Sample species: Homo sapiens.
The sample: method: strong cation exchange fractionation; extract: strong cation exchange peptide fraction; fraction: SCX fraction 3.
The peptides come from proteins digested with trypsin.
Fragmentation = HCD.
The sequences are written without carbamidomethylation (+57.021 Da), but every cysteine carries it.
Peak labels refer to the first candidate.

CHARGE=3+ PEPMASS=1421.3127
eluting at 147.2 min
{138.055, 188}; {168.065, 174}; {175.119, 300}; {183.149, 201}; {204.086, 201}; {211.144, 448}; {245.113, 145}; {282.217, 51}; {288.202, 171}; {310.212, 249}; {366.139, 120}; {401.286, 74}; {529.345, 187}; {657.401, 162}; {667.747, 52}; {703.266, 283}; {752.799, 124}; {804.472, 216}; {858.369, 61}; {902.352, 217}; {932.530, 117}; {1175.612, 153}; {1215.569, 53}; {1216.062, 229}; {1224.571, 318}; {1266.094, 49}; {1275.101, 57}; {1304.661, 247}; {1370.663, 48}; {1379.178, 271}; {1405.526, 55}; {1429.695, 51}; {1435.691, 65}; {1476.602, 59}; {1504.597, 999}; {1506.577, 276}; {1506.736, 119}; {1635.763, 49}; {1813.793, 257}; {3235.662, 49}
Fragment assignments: y1 175.119 | internal-PL-CO 183.149 | internal-PL 211.144 | y2 288.202 | internal-VPL 310.212 | y3 401.286 | y4 529.345 | y5 657.401 | b12²⁺ 667.747 | b13²⁺ 703.266 | b14²⁺ 752.799 | y6 804.472 | b8 902.352 | y7 932.530 | y9 1175.612 | y20-H2O²⁺ 1215.569 | y20-NH3²⁺ 1216.062 | y20²⁺ 1224.571 | y10 1304.661 | y23-NH3²⁺ 1370.663 | y23²⁺ 1379.178 | b13 1405.526 | y11 1435.691 | a14 1476.602 | b14 1504.597 | y12 1506.736 | y13 1635.763 | b17 1813.793
Call: AADDREEDGCSQAVPLVPLTEENEEAMENEQFQQLLR isolated at M+1
Probability correct: 90%
Not ruled out: -
Mods: only the fixed ones
Matched intensity: 80%
Bonds covered: 17 of 36
Protein: Protein timeless homolog (TIMELESS, Q9UNS1)
Protein positions: 1029-1065
Protein's organism: Homo sapiens
Precursor neutral mass: 4260.916 Da (M+1 peak)
Residues whose order the peaks leave open: A1-D8, G9-Q12, P15-V17, P18-E24, N29-E30